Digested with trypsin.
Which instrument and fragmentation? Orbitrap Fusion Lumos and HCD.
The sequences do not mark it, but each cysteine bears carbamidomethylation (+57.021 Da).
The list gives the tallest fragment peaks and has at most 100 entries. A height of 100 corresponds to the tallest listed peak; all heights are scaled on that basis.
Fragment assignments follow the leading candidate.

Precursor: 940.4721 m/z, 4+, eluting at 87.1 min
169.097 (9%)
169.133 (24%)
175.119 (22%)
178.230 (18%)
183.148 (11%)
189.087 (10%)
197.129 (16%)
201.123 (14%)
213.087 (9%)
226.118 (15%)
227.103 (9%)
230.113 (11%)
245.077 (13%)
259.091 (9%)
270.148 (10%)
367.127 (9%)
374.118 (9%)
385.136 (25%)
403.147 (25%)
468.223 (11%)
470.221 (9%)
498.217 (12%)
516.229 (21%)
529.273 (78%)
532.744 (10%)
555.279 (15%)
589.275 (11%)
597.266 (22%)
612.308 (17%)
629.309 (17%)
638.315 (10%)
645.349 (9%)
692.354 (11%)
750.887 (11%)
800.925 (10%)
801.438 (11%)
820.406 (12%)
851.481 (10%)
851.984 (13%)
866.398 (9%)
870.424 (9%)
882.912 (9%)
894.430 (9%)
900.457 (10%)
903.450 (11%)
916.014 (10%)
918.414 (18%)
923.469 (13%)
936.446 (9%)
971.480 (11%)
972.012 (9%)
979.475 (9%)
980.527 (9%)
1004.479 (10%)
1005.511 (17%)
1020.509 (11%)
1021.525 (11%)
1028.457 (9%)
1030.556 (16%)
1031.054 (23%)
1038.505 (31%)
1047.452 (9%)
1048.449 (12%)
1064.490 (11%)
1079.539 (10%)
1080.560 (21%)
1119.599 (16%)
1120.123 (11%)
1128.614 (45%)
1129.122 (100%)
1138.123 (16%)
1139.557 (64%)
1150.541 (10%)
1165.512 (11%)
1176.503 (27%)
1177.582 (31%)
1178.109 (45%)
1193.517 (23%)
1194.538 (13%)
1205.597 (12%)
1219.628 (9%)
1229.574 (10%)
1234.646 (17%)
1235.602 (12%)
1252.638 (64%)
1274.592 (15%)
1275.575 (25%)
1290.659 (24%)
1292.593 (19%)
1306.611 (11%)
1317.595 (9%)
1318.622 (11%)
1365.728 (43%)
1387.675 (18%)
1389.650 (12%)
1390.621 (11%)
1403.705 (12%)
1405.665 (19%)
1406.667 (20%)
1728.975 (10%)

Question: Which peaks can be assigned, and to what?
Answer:
- 175.119: y1 +R
- 529.273: y4 +PQE
- 589.275: y9++
- 1387.675: y11 +PI
- 750.887: y12++ +L
- 900.457: y15++ +TVV
- 1079.539: y18++ +TQE
- 692.354: b6
- 820.406: b8 +GA
- 468.223: b9++ +D
- 1064.490: b10 +E
- 532.744: b10++
- 1193.517: b11 +E
- 597.266: b11++
- 1292.593: b12 +V
- 1405.665: b13 +I
- 612.308: y5-H3PO4
- 645.349: y11-H3PO4++
- 851.481: y15-H3PO4++
- 916.014: y16-H3PO4++
- 1020.509: y17-NH3++
- 1030.556: y18-H3PO4++
- 1128.614: y20-H3PO4++
- 1403.705: y24-H2O++
- 918.414: b9-NH3
- 1047.452: b10-NH3
- 1176.503: b11-NH3
- 1274.592: b12-H2O
- 1275.575: b12-NH3
- 971.480: b18-H2O++
- 1177.582: b22-H2O++
- 1178.109: b22-NH3++
- 374.118: internal DEE
- 555.279: internal PVTQE
- 851.984: y15-H3PO4++ 13C
- 1031.054: y18-H3PO4++ 13C
- 1048.449: b10-NH3 13C
- 1129.122: y20-H3PO4++ 13C
- 1406.667: b13 13C

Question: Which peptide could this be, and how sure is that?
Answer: QHLGQQGADEEVIPVTQETVVLPIPVRDT[Phospho]PQER, probability 0.99

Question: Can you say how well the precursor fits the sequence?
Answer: With a calculated m/z of 940.4742, the error comes to -2.2 ppm.

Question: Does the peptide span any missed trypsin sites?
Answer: 1 missed, following R27.

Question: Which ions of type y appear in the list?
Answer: y1, y4, y9, y11, y12, y15 and y18.